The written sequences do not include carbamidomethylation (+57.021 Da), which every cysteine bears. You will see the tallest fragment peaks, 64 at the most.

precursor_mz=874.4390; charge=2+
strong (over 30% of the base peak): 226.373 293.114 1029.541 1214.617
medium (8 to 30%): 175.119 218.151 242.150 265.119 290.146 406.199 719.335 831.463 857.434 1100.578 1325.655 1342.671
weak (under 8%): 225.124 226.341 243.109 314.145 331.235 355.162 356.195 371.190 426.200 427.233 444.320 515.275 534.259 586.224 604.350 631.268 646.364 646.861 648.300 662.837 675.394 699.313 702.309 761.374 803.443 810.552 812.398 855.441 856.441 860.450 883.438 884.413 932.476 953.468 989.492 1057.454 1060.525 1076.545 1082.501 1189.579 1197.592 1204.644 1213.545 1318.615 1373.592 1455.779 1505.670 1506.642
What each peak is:
  218.151 y2+
  331.235 y3+
  444.320 y4+
  604.350 y5+
  675.394 y6+
  803.443 y7+
  1029.541 y9+
  515.275 y9++
  1100.578 y10+
  1214.617 y11+
  1342.671 y12+
  1455.779 y13+
  293.114 b2+
  406.199 b3+
  534.259 b4+
  648.300 b5+
  719.335 b6+
  1197.592 y11-NH3+
  1325.655 y12-NH3+
  662.837 y12-H2O++
  631.268 b5-NH3+
  702.309 b6-NH3+
  265.119 a2+
  242.150 internal IQ
  243.109 internal QN
  314.145 internal QNA
  355.162 internal PEQ
  356.195 internal IQN
  426.200 internal APEQ
  427.233 internal IQNA
  699.313 internal PEQACL
Leading candidate: YEIQNAPEQACLLAK (confidence 0.99)
PTMs: only the fixed ones
Chemical formula: C76H122N20O25S
Calculated mass: 1746.8611 Da
Mass error: +1.4 ppm
Share of listed intensity explained: 64%
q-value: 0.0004
Precursor neutral mass: 1746.863 Da
Peptide ends: one end was not made by the enzyme
Order not shown by the fragments: Y1-E2, P7-E8, A14-K15

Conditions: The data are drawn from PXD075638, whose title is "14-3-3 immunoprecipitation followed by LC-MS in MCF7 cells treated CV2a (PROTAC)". Species: Homo sapiens. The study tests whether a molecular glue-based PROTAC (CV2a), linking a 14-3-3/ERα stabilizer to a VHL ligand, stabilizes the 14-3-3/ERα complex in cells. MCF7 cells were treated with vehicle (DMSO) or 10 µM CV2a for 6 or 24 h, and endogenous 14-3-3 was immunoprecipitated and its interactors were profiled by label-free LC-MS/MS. Protease for the digest: trypsin. Instrument: Orbitrap Exploris 480, HCD.